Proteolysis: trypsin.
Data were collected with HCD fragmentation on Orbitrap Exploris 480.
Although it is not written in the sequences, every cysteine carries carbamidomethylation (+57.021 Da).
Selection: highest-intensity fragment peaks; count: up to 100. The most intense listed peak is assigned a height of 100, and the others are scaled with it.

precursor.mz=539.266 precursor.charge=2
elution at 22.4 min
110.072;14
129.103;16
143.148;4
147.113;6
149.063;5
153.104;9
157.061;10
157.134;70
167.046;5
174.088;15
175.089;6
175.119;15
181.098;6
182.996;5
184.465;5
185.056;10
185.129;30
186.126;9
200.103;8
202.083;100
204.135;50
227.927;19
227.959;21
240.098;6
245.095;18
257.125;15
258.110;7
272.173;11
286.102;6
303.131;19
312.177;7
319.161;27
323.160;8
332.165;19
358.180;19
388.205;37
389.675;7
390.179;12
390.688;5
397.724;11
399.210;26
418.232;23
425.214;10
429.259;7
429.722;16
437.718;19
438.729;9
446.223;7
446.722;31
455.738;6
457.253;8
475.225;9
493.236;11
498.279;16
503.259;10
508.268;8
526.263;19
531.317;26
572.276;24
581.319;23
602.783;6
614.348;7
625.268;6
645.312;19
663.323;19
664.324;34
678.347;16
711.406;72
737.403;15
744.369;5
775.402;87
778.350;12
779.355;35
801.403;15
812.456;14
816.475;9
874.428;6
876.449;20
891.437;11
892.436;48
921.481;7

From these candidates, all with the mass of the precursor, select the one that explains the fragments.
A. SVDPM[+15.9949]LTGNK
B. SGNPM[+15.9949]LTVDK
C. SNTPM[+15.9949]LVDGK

Choice C, SNTPM[+15.9949]LVDGK. Count the b and y ions that match: 3 for A, 1 for B and 12 for C.

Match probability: 99%
Annotation: 129.103 (y1-H2O), 147.113 (y1), 174.088 (a2), 185.056 (b2-NH3), 186.126 (y2-H2O), 202.083 (b2), 204.135 (y2), 286.102 (b3-NH3), 303.131 (b3), 319.161 (y3), 358.180 (int. PM[+15.9949]L), 388.205 (y7^2), 418.232 (y4), 429.722 (y8-H2O^2), 438.729 (y8^2), 475.225 (int. M[+15.9949]LVD), 531.317 (y5), 572.276 (int. PM[+15.9949]LVD), 614.348 (y6-CH4SO), 678.347 (y6), 711.406 (y7-CH4SO), 775.402 (y7), 812.456 (y8-CH4SO), 876.449 (y8)